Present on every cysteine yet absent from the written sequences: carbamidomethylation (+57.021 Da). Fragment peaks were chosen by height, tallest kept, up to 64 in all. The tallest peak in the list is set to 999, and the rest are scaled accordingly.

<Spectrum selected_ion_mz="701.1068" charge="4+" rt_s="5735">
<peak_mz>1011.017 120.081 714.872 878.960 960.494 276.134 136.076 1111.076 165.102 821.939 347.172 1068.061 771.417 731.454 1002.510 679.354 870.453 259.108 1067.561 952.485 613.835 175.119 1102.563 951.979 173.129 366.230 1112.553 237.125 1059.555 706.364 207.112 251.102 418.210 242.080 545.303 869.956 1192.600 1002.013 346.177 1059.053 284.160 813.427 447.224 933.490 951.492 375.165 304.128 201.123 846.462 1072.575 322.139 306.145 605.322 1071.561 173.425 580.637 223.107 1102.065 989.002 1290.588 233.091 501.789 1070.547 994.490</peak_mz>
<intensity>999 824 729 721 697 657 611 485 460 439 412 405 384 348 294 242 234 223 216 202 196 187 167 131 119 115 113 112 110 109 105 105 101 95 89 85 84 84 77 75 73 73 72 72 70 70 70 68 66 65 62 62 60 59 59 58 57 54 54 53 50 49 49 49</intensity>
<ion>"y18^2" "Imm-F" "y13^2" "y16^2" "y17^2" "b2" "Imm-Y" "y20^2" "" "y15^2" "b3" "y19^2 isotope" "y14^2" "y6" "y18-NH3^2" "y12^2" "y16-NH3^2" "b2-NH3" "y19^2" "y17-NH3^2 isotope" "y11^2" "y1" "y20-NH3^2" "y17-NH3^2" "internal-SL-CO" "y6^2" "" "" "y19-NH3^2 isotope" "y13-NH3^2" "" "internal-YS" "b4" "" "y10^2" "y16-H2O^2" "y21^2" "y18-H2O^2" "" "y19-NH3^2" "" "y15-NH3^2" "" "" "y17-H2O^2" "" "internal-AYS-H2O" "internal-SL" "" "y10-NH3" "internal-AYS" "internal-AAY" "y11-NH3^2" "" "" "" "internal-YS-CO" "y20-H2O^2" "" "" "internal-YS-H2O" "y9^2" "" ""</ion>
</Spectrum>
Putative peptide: FQAAYSLTYNTIAMHSGVDTSVLRR
Est. probability: 99%
Elemental formula: C123H193N35O38S
Calculated monoisotopic mass: 2800.3966 Da
Precursor mass error: +0.5 ppm
Intensity explained: 87%
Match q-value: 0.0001
Organism: Homo sapiens

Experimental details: The origin of the sample is Homo sapiens. HepG2 lysates (CHAPS buffer) Flag-bead pull-down, on-bead reduction, alkylation, trypsin digestion, C18 desalting; nano-LC on 50 cm PepMap C18, 180 min gradient; Orbitrap Fusion, data-dependent CID MS/MS, top speed. Experimental condition: strain: HepG2; material: cell lysate; extract: anti-Flag pull-down; time: 24 h after adenovirus. Digestion was done with trypsin. Spectra were recorded on Orbitrap Fusion using HCD fragmentation.